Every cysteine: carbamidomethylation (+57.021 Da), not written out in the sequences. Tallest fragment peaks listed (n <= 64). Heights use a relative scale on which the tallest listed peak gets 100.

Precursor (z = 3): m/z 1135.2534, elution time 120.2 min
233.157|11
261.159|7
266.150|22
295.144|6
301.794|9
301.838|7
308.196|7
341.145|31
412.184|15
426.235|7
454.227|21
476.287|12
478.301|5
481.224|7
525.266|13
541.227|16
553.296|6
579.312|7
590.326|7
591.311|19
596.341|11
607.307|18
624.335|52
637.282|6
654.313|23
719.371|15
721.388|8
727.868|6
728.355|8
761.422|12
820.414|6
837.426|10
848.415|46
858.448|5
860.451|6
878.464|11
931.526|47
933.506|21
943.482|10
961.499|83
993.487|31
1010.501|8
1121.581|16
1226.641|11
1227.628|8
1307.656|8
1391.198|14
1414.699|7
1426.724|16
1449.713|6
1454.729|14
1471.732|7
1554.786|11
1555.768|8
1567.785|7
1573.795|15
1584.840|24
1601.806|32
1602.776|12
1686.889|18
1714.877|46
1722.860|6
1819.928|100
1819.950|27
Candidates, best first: {"VAPDQLPPLPANEELPPAPIDSSIDKWFFIS": "60%", "another sequence or form": "40%"}
Measured neutral mass: 3402.738 Da
Ions assigned:
| m/z | ion |
|---|---|
| 1554.786 | y13 |
| 1722.860 | y15 |
| 1819.928 | y16 |
| 624.335 | b6 |
| 721.388 | b7 |
| 931.526 | b9 |
| 1471.732 | b14 |
| 1584.840 | b15 |
| 607.307 | b6-NH3 |
| 1454.729 | b14-NH3 |
| 596.341 | a6 |
| 266.150 | int. PPA |
| 308.196 | int. LPP |
| 341.145 | int. PDQ |
| 412.184 | int. APDQ |
| 454.227 | int. PDQL |
| 476.287 | int. PPLPA |
| 481.224 | int. WFF |
| 541.227 | int. PANEE |
| 590.326 | int. PPLPAN |
| 591.311 | int. PPAPID |
| 654.313 | int. PANEEL |

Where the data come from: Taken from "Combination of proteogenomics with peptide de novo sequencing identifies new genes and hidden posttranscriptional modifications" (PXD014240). The sample was obtained from Sordaria macrospora. Experimental condition: strain: R19027 (wild type); genotype: wild type; genome: PRJNA391581; material: mycelium; time: 7 days; medium: BMM liquid medium; method: trypsin digestion, pH 8. Digestion enzyme: trypsin.